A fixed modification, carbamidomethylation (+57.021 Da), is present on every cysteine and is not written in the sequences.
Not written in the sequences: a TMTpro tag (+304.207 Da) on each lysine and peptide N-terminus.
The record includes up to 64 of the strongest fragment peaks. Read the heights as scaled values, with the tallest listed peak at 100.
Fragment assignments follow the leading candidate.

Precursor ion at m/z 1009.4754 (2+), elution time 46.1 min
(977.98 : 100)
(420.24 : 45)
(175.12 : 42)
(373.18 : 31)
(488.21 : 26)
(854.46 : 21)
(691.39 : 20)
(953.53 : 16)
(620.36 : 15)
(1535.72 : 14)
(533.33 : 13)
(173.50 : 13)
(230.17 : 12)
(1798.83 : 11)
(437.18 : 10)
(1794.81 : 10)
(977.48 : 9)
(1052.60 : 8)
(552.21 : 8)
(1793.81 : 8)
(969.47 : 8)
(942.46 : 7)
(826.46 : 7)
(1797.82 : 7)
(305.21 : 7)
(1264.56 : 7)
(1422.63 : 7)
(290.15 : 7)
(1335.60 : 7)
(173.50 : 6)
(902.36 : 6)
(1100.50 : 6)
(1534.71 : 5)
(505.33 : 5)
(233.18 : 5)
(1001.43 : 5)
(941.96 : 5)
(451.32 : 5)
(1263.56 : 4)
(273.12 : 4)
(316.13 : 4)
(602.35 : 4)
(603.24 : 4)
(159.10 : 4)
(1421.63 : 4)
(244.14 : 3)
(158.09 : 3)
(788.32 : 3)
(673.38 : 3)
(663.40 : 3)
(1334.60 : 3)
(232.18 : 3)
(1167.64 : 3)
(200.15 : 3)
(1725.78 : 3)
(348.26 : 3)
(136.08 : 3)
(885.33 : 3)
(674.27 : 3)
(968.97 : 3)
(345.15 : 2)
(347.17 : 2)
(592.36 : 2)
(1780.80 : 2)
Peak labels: 136.08 -> Y immonium, 158.09 -> y1-NH3, 175.12 -> y1, 273.12 -> y2-NH3, 290.15 -> y2, 305.21 -> tag ion, 373.18 -> y3-CH4SO, 420.24 -> b1, 437.18 -> y3, 488.21 -> y4-CH4SO, 505.33 -> a2, 533.33 -> b2, 552.21 -> y4, 592.36 -> a3, 602.35 -> b3-H2O, 603.24 -> y5-CH4SO, 620.36 -> b3, 663.40 -> a4, 673.38 -> b4-H2O, 674.27 -> y6-CH4SO, 691.39 -> b4, 788.32 -> y7-CH4SO, 826.46 -> a5, 854.46 -> b5, 902.36 -> y8-CH4SO, 953.53 -> b6, 977.48 -> p-CH4SO^2+, 1001.43 -> y9-CH4SO, 1052.60 -> b7, 1100.50 -> y10-CH4SO, 1263.56 -> y11-CH4SO, 1334.60 -> y12-CH4SO, 1421.63 -> y13-CH4SO, 1534.71 -> y14-CH4SO
Peptide matches:
  DLSAYVVNNADDM(+15.99)DR, near certain
PTMs: oxidation on M13
Backbone bonds with an ion: 11 of 14
Observed mass: 2016.936 Da

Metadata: The sample under study is from Rattus norvegicus. The digest was prepared with trypsin. The peptide ions were fragmented by HCD; the mass spectrometer was Orbitrap Fusion.